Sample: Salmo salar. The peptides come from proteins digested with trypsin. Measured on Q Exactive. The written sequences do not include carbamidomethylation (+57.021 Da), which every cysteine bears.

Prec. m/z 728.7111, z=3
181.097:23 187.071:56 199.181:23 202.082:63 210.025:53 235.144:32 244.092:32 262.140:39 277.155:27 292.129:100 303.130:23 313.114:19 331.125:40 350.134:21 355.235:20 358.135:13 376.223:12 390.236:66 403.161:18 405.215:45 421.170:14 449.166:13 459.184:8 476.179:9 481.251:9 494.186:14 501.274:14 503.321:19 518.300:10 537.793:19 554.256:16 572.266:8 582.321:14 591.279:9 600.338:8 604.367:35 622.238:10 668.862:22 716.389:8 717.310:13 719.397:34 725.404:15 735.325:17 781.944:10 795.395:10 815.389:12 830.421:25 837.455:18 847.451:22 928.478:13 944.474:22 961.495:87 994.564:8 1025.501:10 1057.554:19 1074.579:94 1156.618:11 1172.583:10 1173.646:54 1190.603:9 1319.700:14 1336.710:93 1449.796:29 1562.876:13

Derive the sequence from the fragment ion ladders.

The precursor ion at m/z 728.7111 carries charge 3+, so its neutral mass is 2183.111 Da.

The y ions, taken from the C-terminus, build up from water plus a proton (19.018):
y2 262.140: +243.122 = maybe D + K, or R + S; order not shown
y3 390.236: +128.096 = K
y4 503.321: +113.085 = L/I
y5 604.367: +101.046 = T
y6 719.397: +115.030 = D
y7 847.451: +128.054 = Q
y8 961.495: +114.044 = N
y9 1074.579: +113.084 = L/I
y10 1173.646: +99.067 = V
y11 1336.710: +163.064 = Y
y12 1449.796: +113.086 = L/I
y13 1562.876: +113.080 = L/I
Beyond the last y ion, up to the whole peptide (MH+): 621.24 = a stretch that the mass alone does not identify

b ladder as read from the N-terminus, with a proton (1.007) as the base:
b(n) 202.082: +201.075 = maybe N + S; order not shown
b(n) 331.125: +129.043 = E
b(n) 494.186: +163.061 = Y
b(n) 735.325: +241.139 = maybe L/I + Q; order not shown

Joining the ladders at b 494.186 and y 1562.876: 128.06 = Q

These singly charged ions give only part of the sequence: (201.075 Da)EYQLLYVLNQDTLK(243.122 Da). Mass does not tell L from I, so L stands for either.

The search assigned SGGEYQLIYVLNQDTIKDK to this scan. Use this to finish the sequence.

201.075: SGG, 201.075 by calculation
243.122: DK, 243.122 by calculation
The peptide's calculated mass is 2183.111 Da.

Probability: 99%
Peak annotations:
292.13: int(YQ)
1074.58: y9
1336.71: y11
961.50: y8
390.24: y3
202.08: b3
187.07: int(GE)
1173.65: y10
405.22: int(YQL)
331.13: b4
262.14: y2
604.37: y5
719.40: y6
244.09: int(QD)
1449.80: y12
277.16: int(IY)
303.13: a4
847.45: y7
668.86: y11^2+
944.47: y8-NH3
350.13: int(GEY)
355.24: int(QLI)
1057.55: y9-NH3
313.11: b4-H2O
537.79: y9^2+
503.32: y4
403.16: int(EYQ-H2O)
837.46: y14-NH3^2+
735.33: b7
725.40: y12^2+
421.17: int(EYQ)
494.19: b5
1562.88: y13
358.14: int(NQD)
376.22: int(IYV)
1156.62: y10-NH3
781.94: y13^2+
518.30: int(YQLI)
476.18: b5-H2O
481.25: y8^2+
459.18: int(NQDT)
716.39: y12-H2O^2+